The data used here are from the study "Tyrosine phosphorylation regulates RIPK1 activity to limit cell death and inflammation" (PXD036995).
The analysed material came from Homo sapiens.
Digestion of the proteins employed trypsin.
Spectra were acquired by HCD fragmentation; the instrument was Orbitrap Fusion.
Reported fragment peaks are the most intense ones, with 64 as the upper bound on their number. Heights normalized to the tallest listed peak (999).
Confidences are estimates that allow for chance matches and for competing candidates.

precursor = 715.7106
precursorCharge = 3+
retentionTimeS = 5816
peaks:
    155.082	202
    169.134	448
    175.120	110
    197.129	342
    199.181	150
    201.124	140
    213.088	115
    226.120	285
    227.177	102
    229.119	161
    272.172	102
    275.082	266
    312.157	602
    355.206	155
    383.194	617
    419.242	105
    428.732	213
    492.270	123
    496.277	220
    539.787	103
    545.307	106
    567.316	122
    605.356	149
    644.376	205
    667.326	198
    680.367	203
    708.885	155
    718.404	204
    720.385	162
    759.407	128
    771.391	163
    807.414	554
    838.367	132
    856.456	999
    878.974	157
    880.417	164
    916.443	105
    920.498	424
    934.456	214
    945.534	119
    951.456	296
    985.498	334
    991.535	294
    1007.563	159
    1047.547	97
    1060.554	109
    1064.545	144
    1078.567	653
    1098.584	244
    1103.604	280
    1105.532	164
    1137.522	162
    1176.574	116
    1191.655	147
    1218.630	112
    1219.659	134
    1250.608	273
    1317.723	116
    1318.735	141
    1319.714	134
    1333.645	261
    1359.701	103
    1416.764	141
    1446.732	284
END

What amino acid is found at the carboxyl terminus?
Arginine, i.e. R.

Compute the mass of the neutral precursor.
First m/z − 1.00728, then × 3: 2144.110 Da.

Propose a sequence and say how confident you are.
1. VEGAETLAYLIEPDVELQR | firm

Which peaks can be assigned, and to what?
856.456 y7, 312.157 PDV internal, 985.498 y8, 1098.584 y9, 934.456 b9, 428.732 y7 2+, 644.376 y5, 771.391 b8, 229.119 b2, 201.124 a2, 759.407 y6, 175.120 y1, 545.307 y4, 916.443 b9-H2O, 1047.547 b10

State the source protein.
Armadillo repeat-containing protein 8 (ARMC8, Q8IUR7), residues 298 to 316.

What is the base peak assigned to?
The ion at m/z 856.456 is y7, corresponding to the last 7 residues (PDVELQR), charge 1+.